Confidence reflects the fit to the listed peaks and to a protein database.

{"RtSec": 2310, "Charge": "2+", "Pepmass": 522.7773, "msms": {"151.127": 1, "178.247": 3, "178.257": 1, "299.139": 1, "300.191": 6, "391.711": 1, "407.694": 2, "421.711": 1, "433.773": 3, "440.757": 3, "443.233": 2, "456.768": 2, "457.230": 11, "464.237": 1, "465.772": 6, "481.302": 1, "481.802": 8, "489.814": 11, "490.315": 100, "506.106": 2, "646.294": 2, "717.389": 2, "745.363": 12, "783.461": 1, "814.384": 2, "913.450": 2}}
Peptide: VPRNYDPAL
ID confidence: 0.90
Modifications: none; Elemental formula: C47H73N13O14; Calculated monoisotopic mass: 1043.5400 Da; Error: +0.1 ppm; Intensity explained: 17%; Cleavages seen: 3 of 8; Protein match: DDB1- and CUL4-associated factor 13 (DCAF13, Q9NV06); Residues: 24-32; Taxon: Homo sapiens; Precursor neutral mass: 1043.540 Da; Residues the ladder does not order: V1-D6
Fragment assignments: 300.191: y3; 745.363: b6; 421.711: b7²⁺; 913.450: b8; 457.230: b8²⁺; 464.237: y8-H2O²⁺

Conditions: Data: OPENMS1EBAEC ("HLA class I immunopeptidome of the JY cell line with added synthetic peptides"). Taxon: Homo sapiens. The sample: strain: JY cell line. A protease was not used on the sample before the peptides were measured. Fragmentation type: CID.